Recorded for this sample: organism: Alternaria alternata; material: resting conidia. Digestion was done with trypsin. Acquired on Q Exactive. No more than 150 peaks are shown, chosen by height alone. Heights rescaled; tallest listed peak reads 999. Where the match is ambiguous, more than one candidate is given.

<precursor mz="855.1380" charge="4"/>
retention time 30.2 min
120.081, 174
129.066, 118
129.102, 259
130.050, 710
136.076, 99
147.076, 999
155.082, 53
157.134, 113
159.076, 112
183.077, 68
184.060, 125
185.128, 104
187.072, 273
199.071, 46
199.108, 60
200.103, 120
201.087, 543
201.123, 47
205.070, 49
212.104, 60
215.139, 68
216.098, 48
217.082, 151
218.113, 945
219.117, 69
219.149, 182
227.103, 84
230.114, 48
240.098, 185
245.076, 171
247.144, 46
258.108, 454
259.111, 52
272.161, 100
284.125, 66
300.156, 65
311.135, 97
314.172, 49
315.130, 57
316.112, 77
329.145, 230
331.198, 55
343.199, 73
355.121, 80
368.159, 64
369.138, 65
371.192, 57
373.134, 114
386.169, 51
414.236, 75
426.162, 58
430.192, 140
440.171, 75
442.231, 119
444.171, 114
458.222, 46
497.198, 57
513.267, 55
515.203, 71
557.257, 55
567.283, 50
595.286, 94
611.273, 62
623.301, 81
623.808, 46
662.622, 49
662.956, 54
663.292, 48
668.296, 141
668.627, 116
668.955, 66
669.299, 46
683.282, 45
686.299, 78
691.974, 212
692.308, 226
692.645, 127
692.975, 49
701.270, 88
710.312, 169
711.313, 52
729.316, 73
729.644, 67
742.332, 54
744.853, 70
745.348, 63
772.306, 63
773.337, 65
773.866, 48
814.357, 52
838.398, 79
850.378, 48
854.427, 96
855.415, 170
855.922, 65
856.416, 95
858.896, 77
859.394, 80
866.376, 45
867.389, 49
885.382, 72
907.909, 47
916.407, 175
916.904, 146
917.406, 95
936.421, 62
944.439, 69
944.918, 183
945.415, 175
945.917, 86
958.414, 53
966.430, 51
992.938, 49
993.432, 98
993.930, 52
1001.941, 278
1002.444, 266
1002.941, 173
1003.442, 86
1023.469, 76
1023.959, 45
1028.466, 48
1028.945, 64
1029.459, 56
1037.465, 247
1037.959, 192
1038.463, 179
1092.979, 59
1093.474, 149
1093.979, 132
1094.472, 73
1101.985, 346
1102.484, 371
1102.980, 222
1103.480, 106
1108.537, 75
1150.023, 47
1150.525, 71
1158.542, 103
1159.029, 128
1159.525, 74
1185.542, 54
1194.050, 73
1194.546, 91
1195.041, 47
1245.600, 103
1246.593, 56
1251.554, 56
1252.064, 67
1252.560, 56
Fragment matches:
mz,ion
147.08,y1
218.11,y2
331.20,y3
159.08,b2
272.16,b3
343.20,b4
458.22,b5
595.29,b6
710.31,b7
838.40,b8
1108.54,b11
1245.60,b12
623.30,b12^2
744.85,b14^2
858.90,b17^2
916.41,b18^2
611.27,b18^3
944.92,b19^2
1001.94,b20^2
668.30,b20^3
1037.47,b21^2
691.97,b21^3
1101.99,b22^2
1194.05,b24^2
1251.55,b25^2
129.07,y1-18
130.05,y1-17
200.10,y2-18
201.09,y2-17
314.17,y3-17
513.27,y5-18
850.38,b17-17^2
992.94,b20-18^2
993.43,b20-17^2
1028.95,b21-17^2
1092.98,b22-18^2
1093.47,b22-17^2
1150.02,b23-17^2
157.13,internal IA-28
185.13,internal IA
187.07,internal AD
217.08,internal DE-28
230.11,internal EQ-28
240.10,internal EQ-18
245.08,internal DE
258.11,internal EQ
300.16,internal IAD
311.14,internal EQA-18
315.13,internal NAE
316.11,internal ADE
329.15,internal EQA
371.19,internal GEAI
373.13,internal DEQ
386.17,internal EQAG
444.17,internal ADEQ
219.12,y2 isotope
259.11,internal EQ isotope
623.81,b12^2 isotope
668.63,b20^3 isotope
668.96,b20^3 2nd isotope
692.31,b21^3 isotope
692.65,b21^3 2nd isotope
692.98,b21^3 3rd isotope
711.31,b7 isotope
745.35,b14^2 isotope
859.39,b17^2 isotope
916.90,b18^2 isotope
917.41,b18^2 2nd isotope
945.42,b19^2 isotope
945.92,b19^2 2nd isotope
993.93,b20-17^2 isotope
1002.44,b20^2 isotope
1002.94,b20^2 2nd isotope
1003.44,b20^2 3rd isotope
1037.96,b21^2 isotope
1038.46,b21^2 2nd isotope
1093.98,b22-17^2 isotope
1094.47,b22-17^2 2nd isotope
1102.48,b22^2 isotope
1102.98,b22^2 2nd isotope
1103.48,b22^2 3rd isotope
1150.53,b23-17^2 isotope
1194.55,b24^2 isotope
1195.04,b24^2 2nd isotope
1246.59,b12 isotope
1252.06,b25^2 isotope
1252.56,b25^2 2nd isotope
Top candidate: TGIADHDKQAAHGWGGNDGNAELADEQAGEAIAQ
Confidence: very high, 99%
Modifications: none | Elemental formula: C141H213N45O55 | Error: -0.7 ppm | Explained intensity: 73% | Cleavage: one end was not made by the enzyme | Order taken from the database: T1-G2, Q9-A11, G13-W14, G15-N17, L23-A24, E26-A31